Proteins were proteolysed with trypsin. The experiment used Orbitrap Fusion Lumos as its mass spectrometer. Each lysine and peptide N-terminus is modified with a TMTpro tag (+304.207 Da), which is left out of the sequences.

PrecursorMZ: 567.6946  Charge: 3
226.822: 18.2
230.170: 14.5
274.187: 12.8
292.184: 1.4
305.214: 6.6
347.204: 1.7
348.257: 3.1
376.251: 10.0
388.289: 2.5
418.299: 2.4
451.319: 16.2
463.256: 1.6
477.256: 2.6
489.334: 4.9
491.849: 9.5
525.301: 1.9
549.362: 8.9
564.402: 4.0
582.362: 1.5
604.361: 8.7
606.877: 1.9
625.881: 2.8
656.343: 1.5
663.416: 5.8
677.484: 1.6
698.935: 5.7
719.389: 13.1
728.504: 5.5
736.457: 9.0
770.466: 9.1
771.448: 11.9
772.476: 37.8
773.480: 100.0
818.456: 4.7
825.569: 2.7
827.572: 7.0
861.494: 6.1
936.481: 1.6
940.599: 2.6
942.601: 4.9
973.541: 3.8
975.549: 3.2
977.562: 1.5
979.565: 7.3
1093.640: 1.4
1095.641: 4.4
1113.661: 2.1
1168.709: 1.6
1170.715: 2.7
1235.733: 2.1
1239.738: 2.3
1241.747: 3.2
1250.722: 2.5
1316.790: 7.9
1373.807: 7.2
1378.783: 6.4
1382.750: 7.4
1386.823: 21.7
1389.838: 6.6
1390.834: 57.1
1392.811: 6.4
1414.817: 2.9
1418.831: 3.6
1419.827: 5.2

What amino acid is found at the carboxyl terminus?
K, lysine.

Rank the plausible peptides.
ALDDVKK
Probability correct: 0.99

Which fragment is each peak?
y(1) 451.319, y(3)^2+ 491.849, y(4)^2+ 549.362, y(5)^2+ 606.877, y(6)^2+ 663.416, b(1) 376.251, b(2) 489.334, b(3) 604.361, b(4) 719.389, b(5) 818.456, b(6)^2+ 625.881, a(1) 348.257, whole tag 305.214

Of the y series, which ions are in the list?
y1, y3, y4, y5 and y6.

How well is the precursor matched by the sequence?
-2.0 ppm, based on a calculated m/z of 567.6957.

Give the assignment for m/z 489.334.
Peak at m/z 489.334, assigned b(2): the first 2 residues (AL), charge 1+.